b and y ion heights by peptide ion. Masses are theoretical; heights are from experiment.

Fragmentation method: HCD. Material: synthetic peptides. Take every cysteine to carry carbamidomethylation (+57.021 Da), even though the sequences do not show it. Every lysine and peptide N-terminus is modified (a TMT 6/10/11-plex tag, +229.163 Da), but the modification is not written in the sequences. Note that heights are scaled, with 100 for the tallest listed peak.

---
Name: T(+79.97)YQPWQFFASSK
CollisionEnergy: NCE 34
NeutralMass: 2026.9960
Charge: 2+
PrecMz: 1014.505
peaks:
- [376.276, 59.0, "y1"]
- [411.184, 48.0, "b1"]
- [463.308, 76.0, "y2"]
- [550.340, 53.0, "y3"]
- [574.248, 16.0, "b2"]
- [621.377, 43.0, "y4"]
- [663.856, 8.0, "y9^2"]
- [702.306, 59.0, "b3"]
- [768.445, 46.0, "y5"]
- [915.514, 51.0, "y6"]
- [1043.572, 26.0, "y7"]
- [1229.652, 11.0, "y8"]
- [1326.704, 100.0, "y9"]
- [1617.826, 11.0, "y11"]

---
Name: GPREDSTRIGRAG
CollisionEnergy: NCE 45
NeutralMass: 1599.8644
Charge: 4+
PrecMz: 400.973
peaks:
- [147.076, 20.0, "y2"]
- [270.676, 20.0, "b3^2"]
- [287.192, 95.0, "b1"]
- [303.178, 15.0, "y3"]
- [315.196, 9.0, "y6^2"]
- [335.198, 6.0, "b4^2"]
- [360.199, 100.0, "y4"]
- [365.720, 48.0, "y7^2"]
- [376.870, 5.0, "b8^3"]
- [384.244, 5.0, "b2"]
- [392.711, 54.0, "b5^2"]
- [409.236, 27.0, "y8^2"]
- [436.227, 31.0, "b6^2"]
- [466.749, 4.0, "y9^2"]
- [473.283, 78.0, "y5"]
- [486.751, 8.0, "b7^2"]
- [531.270, 9.0, "y10^2"]

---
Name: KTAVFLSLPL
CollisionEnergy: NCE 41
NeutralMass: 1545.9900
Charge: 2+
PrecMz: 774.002
peaks:
- [229.155, 80.0, "y2"]
- [342.239, 2.0, "y3"]
- [503.328, 100.0, "b5^2"]
- [559.871, 34.0, "b6^2"]
- [587.428, 13.0, "b1"]
- [603.387, 20.0, "b7^2"]
- [688.476, 8.0, "b2"]
- [759.513, 16.0, "b3"]
- [858.581, 20.0, "b4"]
- [1005.650, 17.0, "b5"]
- [1118.734, 8.0, "b6"]
- [1205.766, 6.0, "b7"]

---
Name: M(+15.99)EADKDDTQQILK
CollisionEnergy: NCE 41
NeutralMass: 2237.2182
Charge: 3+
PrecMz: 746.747
peaks:
- [376.276, 100.0, "y1"]
- [377.206, 4.0, "b1"]
- [489.360, 78.0, "y2"]
- [506.248, 3.0, "b2"]
- [582.802, 2.0, "b6^2"]
- [602.444, 36.0, "y3"]
- [640.316, 5.0, "b7^2"]
- [692.312, 4.0, "b4"]
- [730.502, 24.0, "y4"]
- [754.869, 3.0, "b9^2"]
- [773.964, 18.0, "y9^2"]
- [818.898, 5.0, "b10^2"]
- [831.477, 6.0, "y10^2"]
- [858.561, 11.0, "y5"]
- [866.996, 10.0, "y11^2"]
- [931.517, 8.0, "y12^2"]
- [959.609, 27.0, "y6"]
- [1074.636, 11.0, "y7"]
- [1189.663, 5.0, "y8"]
- [1862.957, 3.0, "b12"]

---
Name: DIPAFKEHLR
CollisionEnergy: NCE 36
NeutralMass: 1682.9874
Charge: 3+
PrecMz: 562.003
peaks:
- [175.119, 100.0, "y1"]
- [288.203, 15.0, "y2"]
- [345.197, 67.0, "b1"]
- [425.262, 35.0, "y3"]
- [458.281, 37.0, "b2"]
- [529.819, 6.0, "y6^2"]
- [565.338, 5.0, "y7^2"]
- [565.852, 24.0, "b6^2"]
- [613.864, 74.0, "y8^2"]
- [626.371, 13.0, "b4"]
- [630.374, 81.0, "b7^2"]
- [670.406, 61.0, "y9^2"]
- [698.903, 59.0, "b8^2"]
- [755.445, 39.0, "b9^2"]

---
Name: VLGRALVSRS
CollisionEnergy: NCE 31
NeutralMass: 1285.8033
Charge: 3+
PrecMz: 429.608
peaks:
- [106.050, 12.0, "y1"]
- [224.629, 3.0, "y4^2"]
- [262.151, 11.0, "y2"]
- [281.171, 4.0, "y5^2"]
- [328.226, 100.0, "b4^2"]
- [329.239, 37.0, "b1"]
- [349.183, 41.0, "y3"]
- [363.745, 15.0, "b5^2"]
- [420.287, 29.0, "b6^2"]
- [423.251, 11.0, "y8^2"]
- [442.323, 27.0, "b2"]
- [448.251, 90.0, "y4"]
- [469.821, 49.0, "b7^2"]
- [479.793, 22.0, "y9^2"]
- [499.344, 39.0, "b3"]
- [513.337, 50.0, "b8^2"]
- [561.336, 49.0, "y5"]
- [632.373, 62.0, "y6"]

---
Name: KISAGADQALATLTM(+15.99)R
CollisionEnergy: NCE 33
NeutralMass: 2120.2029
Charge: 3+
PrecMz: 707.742
peaks:
- [175.119, 10.0, "y1"]
- [294.218, 10.0, "b1^2"]
- [350.760, 10.0, "b2^2"]
- [394.276, 20.0, "b3^2"]
- [429.794, 15.0, "b4^2"]
- [458.305, 15.0, "b5^2"]
- [493.824, 15.0, "b6^2"]
- [551.337, 100.0, "b7^2"]
- [615.366, 60.0, "b8^2"]
- [637.334, 10.0, "y5"]
- [650.885, 85.0, "b9^2"]
- [707.427, 70.0, "b10^2"]
- [742.945, 25.0, "b11^2"]
- [793.469, 10.0, "b12^2"]
- [821.455, 10.0, "y7"]
- [892.492, 5.0, "y8"]

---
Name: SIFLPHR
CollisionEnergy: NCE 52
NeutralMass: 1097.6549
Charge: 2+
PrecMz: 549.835
peaks:
- [175.119, 98.0, "y1"]
- [312.178, 6.0, "y2"]
- [317.202, 80.0, "b1"]
- [409.231, 23.0, "y3"]
- [430.286, 100.0, "b2"]
- [522.315, 4.0, "y4"]
- [577.355, 85.0, "b3"]
- [669.383, 4.0, "y5"]
- [690.439, 13.0, "b4"]

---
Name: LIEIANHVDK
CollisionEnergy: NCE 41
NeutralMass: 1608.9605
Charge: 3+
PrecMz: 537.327
peaks:
- [343.254, 32.0, "b1"]
- [364.219, 11.0, "y4^2"]
- [376.276, 65.0, "y1"]
- [421.240, 1.0, "y5^2"]
- [456.338, 29.0, "b2"]
- [491.303, 92.0, "y2"]
- [510.806, 4.0, "b7^2"]
- [585.381, 100.0, "b3"]
- [590.371, 59.0, "y3"]
- [617.853, 1.0, "b9^2"]
- [698.465, 49.0, "b4"]
- [727.430, 8.0, "y4"]
- [769.502, 47.0, "b5"]
- [841.473, 3.0, "y5"]
- [883.545, 40.0, "b6"]
- [912.510, 3.0, "y6"]

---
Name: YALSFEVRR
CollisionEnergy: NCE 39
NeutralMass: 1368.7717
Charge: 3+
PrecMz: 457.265
peaks:
- [166.114, 2.0, "y2^2"]
- [175.119, 85.0, "y1"]
- [215.648, 71.0, "y3^2"]
- [280.169, 5.0, "y4^2"]
- [331.220, 4.0, "y2"]
- [353.703, 8.0, "y5^2"]
- [393.234, 42.0, "b1"]
- [397.219, 10.0, "y6^2"]
- [430.288, 10.0, "y3"]
- [453.761, 7.0, "y7^2"]
- [464.271, 100.0, "b2"]
- [489.280, 17.0, "y8^2"]
- [559.331, 6.0, "y4"]
- [577.355, 41.0, "b3"]
- [598.337, 9.0, "b8^2"]
- [664.387, 34.0, "b4"]
- [706.399, 4.0, "y5"]
- [793.432, 9.0, "y6"]
- [811.455, 5.0, "b5"]
- [906.516, 2.0, "y7"]
- [940.498, 7.0, "b6"]
- [977.553, 2.0, "y8"]
- [1039.566, 2.0, "b7"]

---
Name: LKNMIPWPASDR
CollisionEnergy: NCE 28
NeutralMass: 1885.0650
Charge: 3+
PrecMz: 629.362
peaks:
- [175.119, 17.0, "y1"]
- [343.254, 2.0, "b1"]
- [350.760, 3.0, "b2^2"]
- [407.781, 4.0, "b3^2"]
- [414.704, 8.0, "y7^2"]
- [473.301, 31.0, "b4^2"]
- [529.843, 100.0, "b5^2"]
- [545.268, 14.0, "y5"]
- [578.370, 4.0, "b6^2"]
- [671.409, 15.0, "b7^2"]
- [755.454, 1.0, "b9^2"]
- [772.416, 2.0, "y11^2"]
- [828.400, 34.0, "y7"]
- [856.484, 9.0, "b11^2"]
- [941.484, 2.0, "y8"]
- [945.596, 1.0, "b4"]
- [1058.680, 4.0, "b5"]

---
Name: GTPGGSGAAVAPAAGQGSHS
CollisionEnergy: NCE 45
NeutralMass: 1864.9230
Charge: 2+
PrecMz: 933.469
peaks:
- [243.109, 92.8, "y2"]
- [287.192, 47.4, "b1"]
- [330.141, 22.7, "y3"]
- [387.162, 23.7, "y4"]
- [388.239, 100.0, "b2"]
- [485.292, 1.0, "b3"]
- [515.221, 2.1, "y5"]
- [542.314, 13.4, "b4"]
- [572.242, 13.4, "y6"]
- [599.335, 14.4, "b5"]
- [643.279, 8.2, "y7"]
- [686.367, 15.5, "b6"]
- [714.317, 3.1, "y8"]
- [743.389, 37.1, "b7"]
- [811.369, 12.4, "y9"]
- [814.426, 73.2, "b8"]
- [882.406, 3.1, "y10"]
- [885.463, 87.6, "b9"]
- [984.531, 34.0, "b10"]
- [1055.568, 17.5, "b11"]
- [1223.658, 1.0, "b13"]

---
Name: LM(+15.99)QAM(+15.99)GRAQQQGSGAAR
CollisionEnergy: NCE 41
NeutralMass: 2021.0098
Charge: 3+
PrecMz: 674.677
peaks:
- [175.119, 100.0, "y1"]
- [246.156, 13.0, "y2"]
- [317.193, 6.0, "y3"]
- [343.254, 51.0, "b1"]
- [374.215, 20.0, "y4"]
- [461.247, 12.0, "y5"]
- [490.290, 12.0, "b2"]
- [518.268, 41.0, "y6"]
- [565.295, 7.0, "y11^2"]
- [593.805, 25.0, "y12^2"]
- [618.348, 8.0, "b3"]
- [646.327, 30.0, "y7"]
- [689.385, 7.0, "b4"]
- [774.385, 28.0, "y8"]
- [781.392, 2.0, "b12^2"]
- [836.421, 2.0, "b5"]
- [853.419, 2.0, "b14^2"]
- [893.442, 2.0, "b6"]
- [902.444, 23.0, "y9"]
- [924.456, 2.0, "b16^2"]
- [973.481, 39.0, "y10"]

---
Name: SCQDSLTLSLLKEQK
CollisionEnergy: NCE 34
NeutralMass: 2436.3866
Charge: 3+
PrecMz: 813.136
peaks:
- [317.202, 35.0, "b1"]
- [376.276, 100.0, "y1"]
- [477.233, 18.0, "b2"]
- [495.821, 35.0, "y4^2"]
- [504.334, 57.0, "y2"]
- [552.363, 29.0, "y5^2"]
- [605.291, 15.0, "b3"]
- [608.905, 23.0, "y6^2"]
- [633.377, 55.0, "y3"]
- [652.421, 27.0, "y7^2"]
- [708.963, 21.0, "y8^2"]
- [720.318, 78.0, "b4"]
- [759.487, 20.0, "y9^2"]
- [816.029, 11.0, "y10^2"]
- [859.545, 53.0, "y11^2"]
- [903.016, 26.0, "b12^2"]
- [917.059, 9.0, "y12^2"]
- [920.435, 19.0, "b6"]
- [967.537, 21.0, "b13^2"]
- [981.088, 5.0, "y13^2"]
- [990.635, 28.0, "y4"]
- [1021.482, 17.0, "b7"]
- [1031.566, 12.0, "b14^2"]
- [1061.103, 8.0, "y14^2"]
- [1103.719, 17.0, "y5"]
- [1134.566, 11.0, "b8"]
- [1216.803, 6.0, "y6"]
- [1221.598, 8.0, "b9"]
- [1303.835, 13.0, "y7"]
- [1334.682, 4.0, "b10"]
- [1416.919, 3.0, "y8"]